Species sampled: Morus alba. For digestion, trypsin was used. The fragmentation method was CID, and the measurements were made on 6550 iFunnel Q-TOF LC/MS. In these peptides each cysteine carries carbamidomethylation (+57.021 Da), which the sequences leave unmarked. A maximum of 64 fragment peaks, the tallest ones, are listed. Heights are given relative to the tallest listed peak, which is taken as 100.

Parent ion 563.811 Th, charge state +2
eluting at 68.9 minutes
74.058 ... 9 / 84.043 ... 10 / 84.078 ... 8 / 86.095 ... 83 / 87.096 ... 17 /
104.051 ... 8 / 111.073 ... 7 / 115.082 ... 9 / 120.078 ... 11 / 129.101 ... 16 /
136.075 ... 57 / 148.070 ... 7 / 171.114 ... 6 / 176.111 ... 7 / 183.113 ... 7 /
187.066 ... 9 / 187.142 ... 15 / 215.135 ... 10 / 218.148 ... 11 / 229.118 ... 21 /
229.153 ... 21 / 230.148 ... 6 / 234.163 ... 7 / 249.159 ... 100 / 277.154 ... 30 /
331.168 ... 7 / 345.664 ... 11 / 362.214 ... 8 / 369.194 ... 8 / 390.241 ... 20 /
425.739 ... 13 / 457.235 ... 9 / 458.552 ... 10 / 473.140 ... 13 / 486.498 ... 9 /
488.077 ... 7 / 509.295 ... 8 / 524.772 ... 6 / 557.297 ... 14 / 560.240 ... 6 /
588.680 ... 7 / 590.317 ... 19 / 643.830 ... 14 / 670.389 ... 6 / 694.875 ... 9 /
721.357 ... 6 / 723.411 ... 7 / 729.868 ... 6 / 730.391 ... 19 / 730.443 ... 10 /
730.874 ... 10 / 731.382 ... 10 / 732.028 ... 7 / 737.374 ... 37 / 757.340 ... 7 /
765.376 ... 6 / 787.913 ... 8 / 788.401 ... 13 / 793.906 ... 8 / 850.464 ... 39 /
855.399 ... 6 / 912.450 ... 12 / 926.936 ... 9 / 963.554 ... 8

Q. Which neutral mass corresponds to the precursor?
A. It comes to 1125.607 Da, via (m/z − 1.00728) × 2.

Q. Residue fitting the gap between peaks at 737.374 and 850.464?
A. The observed gap, 113.090, agrees with the residue mass of leucine or isoleucine (L/I), 113.084.

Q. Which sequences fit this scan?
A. YLLFGDISAK (99%)

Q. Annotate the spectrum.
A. 218.15 = y2, 590.32 = y6, 737.37 = y7, 369.19 = y7^2+, 850.46 = y8, 425.74 = y8^2+, 963.55 = y9, 277.15 = b2, 390.24 = b3, 129.10 = y1-18, 249.16 = a2, 229.12 = internal DI, 86.10 = imm. L/I, 120.08 = imm. F, 136.08 = imm. Y

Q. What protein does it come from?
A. Delta-1-pyrroline-5-carboxylate dehydrogenase 12A1 (L484_007630, W9QIA3, Morus notabilis), residues 159 to 168.

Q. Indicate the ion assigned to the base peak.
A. What appears at m/z 249.159 is a2, namely the first 2 residues (YL), charge 1+, minus CO.

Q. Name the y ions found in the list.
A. y2, y6, y7, y8 and y9.